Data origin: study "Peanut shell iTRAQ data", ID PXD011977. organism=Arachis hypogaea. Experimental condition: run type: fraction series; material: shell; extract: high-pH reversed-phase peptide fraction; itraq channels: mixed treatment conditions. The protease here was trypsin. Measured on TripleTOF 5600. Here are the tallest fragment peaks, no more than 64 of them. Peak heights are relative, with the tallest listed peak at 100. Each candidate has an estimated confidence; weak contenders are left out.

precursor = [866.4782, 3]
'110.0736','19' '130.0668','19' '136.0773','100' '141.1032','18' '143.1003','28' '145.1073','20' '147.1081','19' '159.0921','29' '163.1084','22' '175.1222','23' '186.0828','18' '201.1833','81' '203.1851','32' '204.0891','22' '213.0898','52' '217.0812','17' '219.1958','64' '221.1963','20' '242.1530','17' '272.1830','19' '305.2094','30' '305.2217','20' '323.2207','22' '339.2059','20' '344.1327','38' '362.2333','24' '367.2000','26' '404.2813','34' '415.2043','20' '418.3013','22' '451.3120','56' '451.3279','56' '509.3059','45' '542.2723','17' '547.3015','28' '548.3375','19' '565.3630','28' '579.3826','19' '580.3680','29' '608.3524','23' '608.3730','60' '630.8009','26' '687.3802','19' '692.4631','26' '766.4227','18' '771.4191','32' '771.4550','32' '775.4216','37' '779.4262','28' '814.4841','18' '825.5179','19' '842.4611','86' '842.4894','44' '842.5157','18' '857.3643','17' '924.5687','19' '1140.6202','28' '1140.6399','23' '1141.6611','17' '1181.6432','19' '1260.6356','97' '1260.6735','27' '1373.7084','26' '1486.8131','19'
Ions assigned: 451.3120: y(1) +K[iTRAQ8plex] | 579.3826: y(2) +Q | 692.4631: y(3) +L | 1181.6432: y(8) | 362.2333: b(1) +[iTRAQ8plex]-G | 509.3059: b(2) +F | 608.3730: b(3) +V | 771.4191: b(4) +Y | 842.4611: b(5) +A | 1140.6399: b(8) +LQG | 580.3680: a(3) | 814.4841: a(5) | 136.0773: imm Y
Top hit: [iTRAQ8plex]-GFVYALQGIYDSESALQK[iTRAQ8plex]
Conf.: very high
Other contenders: none found
Mods: an iTRAQ 8-plex tag on the N-terminus and an iTRAQ 8-plex tag on K18
Monoisotopic mass: 2596.3998 Da
Mass error: +5.0 ppm
Observed mass: 2596.413 Da
Order taken from the database: L6-G8, I9-Y10, D11-A15